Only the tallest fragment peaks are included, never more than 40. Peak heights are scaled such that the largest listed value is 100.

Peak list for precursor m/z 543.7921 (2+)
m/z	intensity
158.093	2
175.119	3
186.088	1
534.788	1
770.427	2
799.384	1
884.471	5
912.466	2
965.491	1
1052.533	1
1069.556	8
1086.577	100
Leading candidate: NANSRQQIR - 90%
Modified residues: none; Chemical formula: C42H75N19O15; Calculated monoisotopic mass: 1085.5690 Da; Precursor mass error: +0.6 ppm; Matched intensity: 92%; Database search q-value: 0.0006; Protein match: Large ribosomal subunit protein eL19 (RPL19, P84098); Location: 34-42; Organism: Homo sapiens; Neutral mass: 1085.570 Da; Residues whose order the peaks leave open: N1-A2, N3-Q7
Fragment annotation: 1086.577 is precursor+, 884.471 is y7-NH3+, 175.119 is y1+, 158.093 is a2+, 912.466 is b8+, 770.427 is y6-NH3+, 799.384 is b7+, 186.088 is b2+, 534.788 is precursor-H2O++

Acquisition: This one is from Homo sapiens. Recorded for this sample: extract: MHC class I immunoprecipitated peptides. The peptides were not produced by a protease digestion step. Instrument used: orbitrap.